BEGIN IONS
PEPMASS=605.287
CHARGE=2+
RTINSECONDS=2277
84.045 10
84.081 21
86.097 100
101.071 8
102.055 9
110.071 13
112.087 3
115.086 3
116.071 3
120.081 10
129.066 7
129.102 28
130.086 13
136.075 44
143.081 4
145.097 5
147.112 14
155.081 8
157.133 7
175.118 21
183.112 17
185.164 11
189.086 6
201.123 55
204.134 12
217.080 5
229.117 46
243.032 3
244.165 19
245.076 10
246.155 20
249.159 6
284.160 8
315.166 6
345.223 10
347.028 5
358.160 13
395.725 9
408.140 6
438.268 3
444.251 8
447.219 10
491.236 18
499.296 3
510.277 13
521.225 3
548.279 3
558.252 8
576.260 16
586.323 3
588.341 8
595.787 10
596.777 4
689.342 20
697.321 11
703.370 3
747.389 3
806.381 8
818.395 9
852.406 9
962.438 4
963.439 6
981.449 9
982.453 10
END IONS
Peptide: LDEYLENEGK
Conf.: 99%
Alternative assignments: n/a
Elemental formula: C52H80N12O21
Cleavages seen: 7 of 9
Source protein: MAX gene-associated protein (MGA, Q8IWI9)
Species: Homo sapiens
Stretches of unproven order: L1-D2, N7-E8
Fragment ions: imm E-H2O at 84.05; imm K-NH3 at 84.08; imm L/I at 86.10; imm E at 102.06; y1-H2O at 129.10; y1-NH3 at 130.09; imm Y at 136.08; y1 at 147.11; a2 at 201.12; y2 at 204.13; int(DE-CO) at 217.08; b2 at 229.12; int(DE) at 245.08; y3-H2O at 315.17; b3 at 358.16; int(DEY) at 408.14; y4 at 447.22; b4 at 521.23; y5-H2O at 558.25; y5 at 576.26; y6 at 689.34; y7 at 852.41; y8-H2O at 963.44; y8 at 981.45; y8 isotope at 982.45

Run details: Species of origin: Homo sapiens. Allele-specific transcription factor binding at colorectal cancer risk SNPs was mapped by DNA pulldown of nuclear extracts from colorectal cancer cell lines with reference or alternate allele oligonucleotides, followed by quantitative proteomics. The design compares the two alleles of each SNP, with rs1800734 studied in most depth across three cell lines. Recorded for this sample: strain: SNU175. Enzyme: trypsin. Frag. method: HCD.